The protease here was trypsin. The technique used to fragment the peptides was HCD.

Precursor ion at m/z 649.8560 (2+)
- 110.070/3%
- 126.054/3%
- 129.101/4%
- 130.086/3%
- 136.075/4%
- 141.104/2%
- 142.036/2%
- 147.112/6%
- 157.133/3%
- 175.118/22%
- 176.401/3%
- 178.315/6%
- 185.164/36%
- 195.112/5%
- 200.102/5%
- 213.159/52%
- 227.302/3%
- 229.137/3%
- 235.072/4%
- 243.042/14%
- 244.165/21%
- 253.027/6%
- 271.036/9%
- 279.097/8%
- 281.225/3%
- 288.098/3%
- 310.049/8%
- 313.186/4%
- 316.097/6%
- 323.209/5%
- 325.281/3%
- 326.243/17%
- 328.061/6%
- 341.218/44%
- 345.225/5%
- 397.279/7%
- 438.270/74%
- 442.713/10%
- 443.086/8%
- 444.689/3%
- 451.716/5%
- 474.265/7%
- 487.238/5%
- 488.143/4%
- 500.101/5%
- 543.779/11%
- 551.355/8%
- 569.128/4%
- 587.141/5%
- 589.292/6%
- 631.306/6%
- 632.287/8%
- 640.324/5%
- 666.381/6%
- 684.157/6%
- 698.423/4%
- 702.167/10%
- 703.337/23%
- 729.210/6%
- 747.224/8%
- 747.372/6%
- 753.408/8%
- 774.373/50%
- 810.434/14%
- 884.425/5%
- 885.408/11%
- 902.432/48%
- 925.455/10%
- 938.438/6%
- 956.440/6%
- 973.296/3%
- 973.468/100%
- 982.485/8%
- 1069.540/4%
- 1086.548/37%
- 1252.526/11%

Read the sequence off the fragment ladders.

The precursor at m/z 649.8560 with charge 2+ has a neutral mass of 1297.697 Da.

y ions, from the C-terminus, starting at water plus a proton (19.018):
y1 175.118: +156.100 = R
y3 345.225: +170.107 = a gap that could be A + V, or G + L/I
y4 474.265: +129.040 = E
y5 589.292: +115.027 = D
y6 703.337: +114.045 = N
y7 774.373: +71.036 = A
y8 902.432: +128.059 = Q
y9 973.468: +71.036 = A
y10 1086.548: +113.080 = L/I
Delta mass, final y ion to intact peptide (MH+): 212.16 = a gap that could be L/I + V

Start at 1.007 (a proton) and follow the b series from the N-terminus:
b2 213.159: +212.152 = a gap that could be L/I + V
b3 326.243: +113.084 = L/I
b4 397.279: +71.036 = A

Result: <gap 212.152>LAQANDE<gap 170.107>R, incomplete where a mass is shown. Leu and Ile weigh the same, so both are written L.

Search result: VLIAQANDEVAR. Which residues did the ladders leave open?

212.152 = VL (calculated 212.152)
170.107 = VA (calculated 170.106)
Calculated mass 1297.699 Da; observed 1297.697 Da.

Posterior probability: 0.99
Fragment matches:
mz,ion
175.12,y1
345.23,y3
474.27,y4
589.29,y5
703.34,y6
774.37,y7
902.43,y8
451.72,y8^2+
973.47,y9
487.24,y9^2+
1086.55,y10
543.78,y10^2+
213.16,b2
326.24,b3
397.28,b4
884.43,y8-18
885.41,y8-17
442.71,y8-18^2+
956.44,y9-17
185.16,a2
200.10,int. AQ
313.19,int. IAQ
Probable co-eluting peptide: C[Nethylmaleimide]SGDGSDLPPPK [z=2] - y1 147.11, y2 244.17, b2 316.10, y3 341.22, y4 438.27, b4 488.14, y5 551.36, y6 666.38, b7 747.22, y7 753.41, y8 810.43, y9 925.46, y10 982.49